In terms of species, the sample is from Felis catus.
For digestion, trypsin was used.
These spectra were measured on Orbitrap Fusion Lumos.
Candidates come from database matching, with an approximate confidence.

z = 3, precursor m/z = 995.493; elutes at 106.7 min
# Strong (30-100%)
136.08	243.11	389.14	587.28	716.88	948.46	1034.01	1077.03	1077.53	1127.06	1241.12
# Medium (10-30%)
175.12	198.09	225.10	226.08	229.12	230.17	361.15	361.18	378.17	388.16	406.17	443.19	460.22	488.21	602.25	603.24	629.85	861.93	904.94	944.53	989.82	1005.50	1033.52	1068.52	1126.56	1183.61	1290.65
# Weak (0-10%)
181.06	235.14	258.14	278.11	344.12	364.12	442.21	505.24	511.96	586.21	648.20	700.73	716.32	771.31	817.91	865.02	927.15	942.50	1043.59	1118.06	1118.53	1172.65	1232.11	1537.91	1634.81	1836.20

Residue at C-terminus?
R, that is, arginine.

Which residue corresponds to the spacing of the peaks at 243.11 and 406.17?
The residue matching the gap of 163.06 is tyrosine (Y), residue mass 163.06.

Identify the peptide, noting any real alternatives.
QNYVDLVSGLSSSSDSSSQVK(+229.16)PEADR [99%]

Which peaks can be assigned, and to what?
175.12 is y1+; 361.18 is y3+; 587.28 is y5+; 944.53 is y6+; 1043.59 is y7+; 629.85 is y9++; 716.88 is y11++; 1634.81 is y13+; 817.91 is y13++; 904.94 is y15++; 948.46 is y16++; 1033.52 is y18++; 1077.03 is y19++; 1126.56 is y20++; 243.11 is b2+; 406.17 is b3+; 505.24 is b4+; 1068.52 is y19-NH3++; 1118.06 is y20-NH3++; 1232.11 is y22-NH3++; 225.10 is b2-H2O+; 226.08 is b2-NH3+; 388.16 is b3-H2O+; 389.14 is b3-NH3+; 488.21 is b4-NH3+; 602.25 is b5-H2O+; 603.24 is b5-NH3+; 716.32 is b6-NH3+; 989.82 is precursor-NH3+++; 229.12 is int. DL; 258.14 is int. SGL; 278.11 is int. NY; 378.17 is int. YVD; 136.08 is Y immonium; 230.17 is cleaved tag; 1077.53 is y19++ isotope